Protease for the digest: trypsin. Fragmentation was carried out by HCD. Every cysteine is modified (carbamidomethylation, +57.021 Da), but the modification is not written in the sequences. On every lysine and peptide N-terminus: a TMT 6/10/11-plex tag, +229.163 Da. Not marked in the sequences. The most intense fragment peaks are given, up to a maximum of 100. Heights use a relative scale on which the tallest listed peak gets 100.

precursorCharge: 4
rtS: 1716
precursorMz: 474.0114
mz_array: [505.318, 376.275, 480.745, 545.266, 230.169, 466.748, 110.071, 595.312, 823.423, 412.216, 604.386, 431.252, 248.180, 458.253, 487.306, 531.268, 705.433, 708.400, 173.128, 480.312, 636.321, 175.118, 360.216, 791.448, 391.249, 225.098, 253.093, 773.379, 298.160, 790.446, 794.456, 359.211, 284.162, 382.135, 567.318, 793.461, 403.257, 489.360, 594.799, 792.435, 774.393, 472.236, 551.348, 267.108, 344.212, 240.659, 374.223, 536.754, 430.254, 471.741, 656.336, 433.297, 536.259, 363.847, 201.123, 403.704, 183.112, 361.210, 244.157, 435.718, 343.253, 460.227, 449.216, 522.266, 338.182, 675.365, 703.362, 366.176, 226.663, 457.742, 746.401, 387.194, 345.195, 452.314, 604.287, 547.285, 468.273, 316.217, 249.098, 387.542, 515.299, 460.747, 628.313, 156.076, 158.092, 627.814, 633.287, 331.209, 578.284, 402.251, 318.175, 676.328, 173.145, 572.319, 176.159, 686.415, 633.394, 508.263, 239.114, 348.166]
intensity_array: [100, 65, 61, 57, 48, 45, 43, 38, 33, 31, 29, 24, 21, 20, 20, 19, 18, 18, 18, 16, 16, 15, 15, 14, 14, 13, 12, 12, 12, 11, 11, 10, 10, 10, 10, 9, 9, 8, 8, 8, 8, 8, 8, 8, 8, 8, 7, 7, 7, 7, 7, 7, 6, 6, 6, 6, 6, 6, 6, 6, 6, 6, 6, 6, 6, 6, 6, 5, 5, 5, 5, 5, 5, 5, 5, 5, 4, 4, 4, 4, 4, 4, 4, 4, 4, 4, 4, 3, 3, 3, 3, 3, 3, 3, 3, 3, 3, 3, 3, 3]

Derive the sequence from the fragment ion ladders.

The 4+ precursor at m/z 474.0114 corresponds to a neutral mass of 1892.016 Da.

The y series goes from the C-terminus, and its starting value is water plus a proton (19.018):
y1 376.275: +357.257 = K(+229.16)
y2 505.318: +129.043 = E
y3 604.386: +99.068 = V
y4 705.433: +101.047 = T
Gap from the last y ion to MH+: 1187.59 = an unresolved gap

With a proton (1.007) as the starting point, the b ladder from the N-terminus reads:
b1 344.212: +343.205 = N with the terminal +229.16
b2 458.253: +114.041 = N
b3 595.312: +137.059 = H
b4 708.400: +113.088 = L/I
b5 823.423: +115.023 = D

Given the precursor mass, the b ion at 823.423 and the y ion at 705.433 break bonds that are 365.18 apart: an unresolved gap

These steps get as far as NNHLD[365.18 Da]TVEK, leaving the gaps open. Read L as L or I.

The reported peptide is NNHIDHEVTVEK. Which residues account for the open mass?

365.18 = HEV (calculated 365.170)
The peptide's calculated mass is 1892.016 Da.

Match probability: 99%
Annotated peaks:
- y2, 505.318
- y1, 376.275
- b6^2, 480.745
- b7^2, 545.266
- tag ion, 230.169
- imm H, 110.071
- b3, 595.312
- b5, 823.423
- b5^2, 412.216
- y3, 604.386
- b2, 458.253
- y2-18, 487.306
- y4, 705.433
- b4, 708.400
- internal-VT-28, 173.128
- b9-18^2, 636.321
- internal-DH-28, 225.098
- internal-DH, 253.093
- b3^2, 298.160
- internal-DHE, 382.135
- a3, 567.318
- b8^2, 594.799
- b6-17^2, 472.236
- internal-HE, 267.108
- b1, 344.212
- b7-17^2, 536.754
- b6-18^2, 471.741
- b7-18^2, 536.259
- b7^3, 363.847
- internal-VT, 201.123
- b5-17^2, 403.704
- internal-VT-18, 183.112
- y2-18^2, 244.157
- internal-HID, 366.176
- a1, 316.217
- internal-HE-18, 249.098
- b3-17, 578.284
- internal-HE-28, 239.114